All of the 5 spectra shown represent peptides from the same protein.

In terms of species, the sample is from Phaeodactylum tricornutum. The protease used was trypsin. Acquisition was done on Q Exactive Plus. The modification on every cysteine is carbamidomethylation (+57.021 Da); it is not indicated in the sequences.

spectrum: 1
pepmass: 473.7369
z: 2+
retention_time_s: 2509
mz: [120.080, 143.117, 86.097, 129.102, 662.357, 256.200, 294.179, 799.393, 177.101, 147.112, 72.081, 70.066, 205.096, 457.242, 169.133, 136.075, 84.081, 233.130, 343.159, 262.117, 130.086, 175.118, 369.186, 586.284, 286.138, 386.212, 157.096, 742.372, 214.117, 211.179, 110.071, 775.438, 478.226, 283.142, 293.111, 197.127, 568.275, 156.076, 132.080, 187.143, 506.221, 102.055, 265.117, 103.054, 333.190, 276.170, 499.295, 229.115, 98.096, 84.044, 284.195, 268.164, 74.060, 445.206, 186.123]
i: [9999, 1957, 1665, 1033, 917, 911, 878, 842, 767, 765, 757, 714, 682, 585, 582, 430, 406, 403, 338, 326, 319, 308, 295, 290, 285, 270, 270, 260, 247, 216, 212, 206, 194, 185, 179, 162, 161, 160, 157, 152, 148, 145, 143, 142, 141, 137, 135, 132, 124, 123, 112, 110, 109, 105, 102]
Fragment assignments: 147.112 is y1+ +K, 294.179 is y2+ +F, 457.242 is y3+ +Y, 586.284 is y4+ +E, 742.372 is y6+ +GV, 799.393 is y7+ +G, 205.096 is b2+ +FG, 262.117 is b3+ +G, 129.102 is y1-H2O+, 130.086 is y1-NH3+, 276.170 is y2-H2O+, 568.275 is y4-H2O+, 177.101 is a2+, 157.096 is int GV, 214.117 is int GGV, 229.115 is int VE, 265.117 is int EY-CO, 286.138 is int GVE, 293.111 is int EY, 343.159 is int GGVE, 72.081 is V immonium, 84.044 is E-H2O immonium, 84.081 is K-NH3 immonium, 102.055 is E immonium, 120.080 is F immonium, 136.075 is Y immonium
Best candidate: FGGVEYFK
How sure: 99%

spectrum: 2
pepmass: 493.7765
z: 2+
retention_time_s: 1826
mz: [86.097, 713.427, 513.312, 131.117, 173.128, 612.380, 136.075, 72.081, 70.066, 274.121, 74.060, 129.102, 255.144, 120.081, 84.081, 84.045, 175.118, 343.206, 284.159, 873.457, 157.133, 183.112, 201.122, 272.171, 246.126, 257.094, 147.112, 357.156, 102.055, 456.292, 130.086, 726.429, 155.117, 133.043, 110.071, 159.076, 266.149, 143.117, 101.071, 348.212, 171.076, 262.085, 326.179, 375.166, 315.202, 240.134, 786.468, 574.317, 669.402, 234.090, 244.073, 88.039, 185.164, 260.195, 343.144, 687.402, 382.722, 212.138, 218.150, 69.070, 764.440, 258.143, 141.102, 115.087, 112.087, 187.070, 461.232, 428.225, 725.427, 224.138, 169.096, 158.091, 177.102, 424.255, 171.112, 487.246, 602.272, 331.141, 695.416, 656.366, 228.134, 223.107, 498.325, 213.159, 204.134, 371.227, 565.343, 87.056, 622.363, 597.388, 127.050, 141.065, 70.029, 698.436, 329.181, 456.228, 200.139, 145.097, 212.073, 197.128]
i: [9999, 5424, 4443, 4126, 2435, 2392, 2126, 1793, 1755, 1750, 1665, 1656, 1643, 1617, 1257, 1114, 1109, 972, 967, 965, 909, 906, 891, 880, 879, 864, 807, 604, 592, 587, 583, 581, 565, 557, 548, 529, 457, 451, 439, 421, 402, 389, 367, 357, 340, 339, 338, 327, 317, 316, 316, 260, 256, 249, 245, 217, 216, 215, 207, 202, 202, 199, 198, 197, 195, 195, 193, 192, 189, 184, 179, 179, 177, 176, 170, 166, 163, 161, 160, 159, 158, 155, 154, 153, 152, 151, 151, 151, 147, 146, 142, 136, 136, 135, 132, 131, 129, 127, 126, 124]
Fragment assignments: 175.118 is y1+ +R, 272.171 is y2+ +P, 343.206 is y3+ +A, 456.292 is y4+ +L, 513.312 is y5+ +G, 612.380 is y6+ +V, 713.427 is y7+ +T, 873.457 is y8+ +C, 274.121 is b2+ +LC, 375.166 is b3+ +T, 158.091 is y1-NH3+, 255.144 is y2-NH3+, 326.179 is y3-NH3+, 695.416 is y7-H2O+, 348.212 is y7-H2O++, 428.225 is y8-H2O++, 357.156 is b3-H2O+, 456.228 is b4-H2O+, 246.126 is a2+, 141.102 is int AP-CO, 143.117 is int GL-CO, 169.096 is int AP, 171.112 is int GL, 173.128 is int TV-CO, 183.112 is int TV-H2O, 201.122 is int TV, 234.090 is int CT-CO, 240.134 is int TVG-H2O, 244.073 is int CT-H2O, 258.143 is int TVG, 262.085 is int CT, 371.227 is int TVGL, 70.066 is P immonium, 72.081 is V immonium, 74.060 is T immonium, 86.097 is L/I immonium, 112.087 is R-NH3 immonium, 133.043 is C(cam) immonium
Best candidate: LCTVGLAPR
How sure: 99%

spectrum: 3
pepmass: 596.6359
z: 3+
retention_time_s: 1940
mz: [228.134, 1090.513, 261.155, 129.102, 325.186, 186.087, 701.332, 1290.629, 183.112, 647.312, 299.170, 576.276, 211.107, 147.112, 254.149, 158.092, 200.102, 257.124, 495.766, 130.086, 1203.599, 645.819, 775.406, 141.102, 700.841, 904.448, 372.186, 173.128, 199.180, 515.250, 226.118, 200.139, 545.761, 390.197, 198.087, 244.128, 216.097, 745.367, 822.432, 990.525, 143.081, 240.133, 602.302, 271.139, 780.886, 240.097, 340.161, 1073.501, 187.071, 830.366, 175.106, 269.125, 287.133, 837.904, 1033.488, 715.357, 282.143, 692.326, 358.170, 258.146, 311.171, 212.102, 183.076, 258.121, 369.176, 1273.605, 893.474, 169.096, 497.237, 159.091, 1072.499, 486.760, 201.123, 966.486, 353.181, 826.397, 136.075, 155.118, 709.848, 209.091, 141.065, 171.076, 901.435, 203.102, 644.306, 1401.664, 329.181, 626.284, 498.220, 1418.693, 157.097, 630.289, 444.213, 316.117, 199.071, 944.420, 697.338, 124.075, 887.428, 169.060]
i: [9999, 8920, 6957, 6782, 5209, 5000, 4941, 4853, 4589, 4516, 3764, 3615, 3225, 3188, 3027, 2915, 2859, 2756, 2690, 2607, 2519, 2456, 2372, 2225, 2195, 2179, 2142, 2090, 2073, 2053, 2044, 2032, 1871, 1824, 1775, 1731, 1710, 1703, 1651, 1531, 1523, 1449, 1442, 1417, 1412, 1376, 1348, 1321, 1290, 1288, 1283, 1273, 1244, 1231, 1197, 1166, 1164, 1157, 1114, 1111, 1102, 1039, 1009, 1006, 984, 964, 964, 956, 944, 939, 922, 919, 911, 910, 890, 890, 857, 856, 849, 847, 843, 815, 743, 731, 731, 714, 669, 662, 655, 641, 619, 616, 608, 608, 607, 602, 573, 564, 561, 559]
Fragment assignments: 147.112 is y1+ +K, 261.155 is y2+ +N, 390.197 is y3+ +E, 576.276 is y4+ +W, 647.312 is y5+ +A, 775.406 is y6+ +K, 904.448 is y7+ +E, 1033.488 is y8+ +E, 1090.513 is y9+ +G, 545.761 is y9++, 1203.599 is y10+ +L, 602.302 is y10++, 1290.629 is y11+ +S, 645.819 is y11++, 1418.693 is y12+ +Q, 709.848 is y12++, 745.367 is y13++ +A, 780.886 is y14++ +A, 837.904 is y15++ +N, 228.134 is b2+ +IN, 299.170 is b3+ +A, 129.102 is y1-H2O+, 130.086 is y1-NH3+, 244.128 is y2-NH3+, 372.186 is y3-H2O+, 630.289 is y5-NH3+, 887.428 is y7-NH3+, 444.213 is y7-NH3++, 1072.499 is y9-H2O+, 1273.605 is y11-NH3+, 1401.664 is y12-NH3+, 700.841 is y12-H2O++, 701.332 is y12-NH3++, 211.107 is b2-NH3+, 282.143 is b3-NH3+, 353.181 is b4-NH3+, 200.139 is a2+, 143.081 is int AA, 158.092 is int NA-CO, 169.060 is int GE-H2O, 173.128 is int SL-CO, 183.112 is int SL-H2O, 186.087 is int NA, 187.071 is int GE, 198.087 is int QS-H2O, 200.102 is int AQ, 201.123 is int SL, 216.097 is int QS, 240.133 is int EK-H2O, 257.124 is int NAA, 258.121 is int AW, 258.146 is int EK, 269.125 is int AQS-H2O, 271.139 is int AAQ, 287.133 is int AQS, 311.171 is int QSL-H2O, 329.181 is int QSL, 358.170 is int AAQS, 159.091 is W immonium
Best candidate: INAAQSLGEEKAWENK
How sure: 99%

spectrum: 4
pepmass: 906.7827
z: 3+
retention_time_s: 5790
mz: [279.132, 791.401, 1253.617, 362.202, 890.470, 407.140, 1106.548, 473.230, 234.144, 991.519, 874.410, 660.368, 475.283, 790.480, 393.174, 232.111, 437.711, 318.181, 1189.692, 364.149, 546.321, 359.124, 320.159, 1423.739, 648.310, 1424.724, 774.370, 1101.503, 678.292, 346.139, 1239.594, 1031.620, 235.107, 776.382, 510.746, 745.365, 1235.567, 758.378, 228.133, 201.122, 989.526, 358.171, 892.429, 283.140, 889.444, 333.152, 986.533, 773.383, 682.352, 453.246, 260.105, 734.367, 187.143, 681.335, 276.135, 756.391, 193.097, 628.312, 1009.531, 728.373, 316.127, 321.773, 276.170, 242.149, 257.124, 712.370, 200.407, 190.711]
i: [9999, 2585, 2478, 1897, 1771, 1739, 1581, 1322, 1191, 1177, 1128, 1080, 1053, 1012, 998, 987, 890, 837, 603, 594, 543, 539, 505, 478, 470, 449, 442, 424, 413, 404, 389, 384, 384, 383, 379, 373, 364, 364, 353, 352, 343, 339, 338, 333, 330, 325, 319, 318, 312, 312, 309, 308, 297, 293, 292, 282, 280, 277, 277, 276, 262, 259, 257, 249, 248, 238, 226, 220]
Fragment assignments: 234.144 is y2+ +SK, 362.202 is y4+ +GA, 475.283 is y5+ +L, 546.321 is y6+ +A, 660.368 is y7+ +N, 791.401 is y8+ +M, 890.470 is y9+ +V, 991.519 is y10+ +T, 1106.548 is y11+ +D, 1253.617 is y12+ +F, 1423.739 is y14+ +GI, 712.370 is y14++, 260.105 is b2+ +CV, 407.140 is b3+ +M[Oxidation], 678.292 is b6+ +IGT, 892.429 is b8+ +LT, 774.370 is y8-NH3+, 874.410 is b8-H2O+, 232.111 is a2+, 201.122 is int TV, 242.149 is int ALG, 257.124 is int AGQ, 276.135 is int QF, 318.181 is int FGI, 333.152 is int GQF, 346.139 is int FDT-H2O, 358.171 is int TAGQ, 364.149 is int FDT
Best candidate: CVM[Oxidation]IGTLTAGQFGIFDTVMNALGASK
How sure: 99%

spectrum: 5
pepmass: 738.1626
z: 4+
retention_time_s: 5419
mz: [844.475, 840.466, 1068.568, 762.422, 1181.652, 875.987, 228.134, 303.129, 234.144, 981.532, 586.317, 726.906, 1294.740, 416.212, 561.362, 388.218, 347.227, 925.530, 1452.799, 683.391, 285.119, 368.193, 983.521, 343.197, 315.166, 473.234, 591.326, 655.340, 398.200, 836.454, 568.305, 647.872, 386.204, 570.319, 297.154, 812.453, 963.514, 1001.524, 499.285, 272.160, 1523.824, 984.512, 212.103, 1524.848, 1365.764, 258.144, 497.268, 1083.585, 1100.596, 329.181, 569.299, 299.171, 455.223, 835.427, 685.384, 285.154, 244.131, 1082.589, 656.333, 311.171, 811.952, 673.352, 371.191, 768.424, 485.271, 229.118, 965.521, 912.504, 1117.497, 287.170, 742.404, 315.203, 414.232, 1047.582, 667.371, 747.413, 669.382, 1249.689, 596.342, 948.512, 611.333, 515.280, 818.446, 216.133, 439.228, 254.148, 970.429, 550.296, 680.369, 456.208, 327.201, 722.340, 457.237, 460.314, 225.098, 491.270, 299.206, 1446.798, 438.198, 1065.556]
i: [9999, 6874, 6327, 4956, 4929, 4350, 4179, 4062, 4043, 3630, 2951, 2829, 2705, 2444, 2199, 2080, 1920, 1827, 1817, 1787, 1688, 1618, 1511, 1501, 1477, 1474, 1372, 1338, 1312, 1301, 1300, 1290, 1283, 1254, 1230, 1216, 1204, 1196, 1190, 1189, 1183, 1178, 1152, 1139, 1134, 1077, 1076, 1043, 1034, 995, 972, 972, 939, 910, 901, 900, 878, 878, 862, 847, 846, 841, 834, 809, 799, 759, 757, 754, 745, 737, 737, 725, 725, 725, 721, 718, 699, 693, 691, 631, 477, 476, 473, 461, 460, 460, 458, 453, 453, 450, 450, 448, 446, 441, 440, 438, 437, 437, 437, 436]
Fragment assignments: 234.144 is y2+ +SK, 347.227 is y3+ +L, 460.314 is y4+ +L, 561.362 is y5+ +T, 747.413 is y7+ +AD, 844.475 is y8+ +P, 981.532 is y9+ +H, 491.270 is y9++, 1068.568 is y10+ +S, 1181.652 is y11+ +I, 591.326 is y11++, 1294.740 is y12+ +I, 647.872 is y12++, 1365.764 is y13+ +A, 683.391 is y13++, 1452.799 is y14+ +S, 726.906 is y14++, 1523.824 is y15+ +A, 762.422 is y15++, 811.952 is y16++ +V, 840.466 is y17++ +G, 875.987 is y18++ +A, 925.530 is y19++ +V, 669.382 is y21+++ +GV, 1082.589 is y23++ +AS, 303.129 is b3+ +STN, 416.212 is b4+ +I, 473.234 is b5+ +G, 586.317 is b6+ +I, 673.352 is b7+ +S, 1001.524 is b11+, 1100.596 is b12+ +V, 216.133 is y2-H2O+, 414.232 is y8-NH3++, 963.514 is y9-H2O+, 285.119 is b3-H2O+, 398.200 is b4-H2O+, 455.223 is b5-H2O+, 456.208 is b5-NH3+, 568.305 is b6-H2O+, 569.299 is b6-NH3+, 655.340 is b7-H2O+, 656.333 is b7-NH3+, 768.424 is b8-H2O+, 983.521 is b11-H2O+, 984.512 is b11-NH3+, 388.218 is a4+, 225.098 is int SH, 228.134 is int NI, 244.131 is int SGV, 254.148 is int SLA-H2O, 258.144 is int GIS, 272.160 is int SLA, 285.154 is int NIG, 299.171 is int AGVA, 311.171 is int TNI-H2O, 315.166 is int ASGV, 327.201 is int GVVA, 329.181 is int TNI, 343.197 is int SGVV, 386.204 is int TNIG, 812.453 is y16++ 13C
Best candidate: STNIGISLASGVVAGVASAIISHPADTLLSK
How sure: 99%

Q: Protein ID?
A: Mitochondrial phosphate carrier protein (PTTT1_LOCUS47326, A0A8J9SF90).

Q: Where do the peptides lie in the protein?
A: FGGVEYFK (40-47), INAAQSLGEEKAWENK (48-63), STNIGISLASGVVAGVASAIISHPADTLLSK (161-191), LCTVGLAPR (219-227), CVMIGTLTAGQFGIFDTVMNALGASK (228-253).

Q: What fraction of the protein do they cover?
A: They account for 90 of the protein's 261 residues (34%).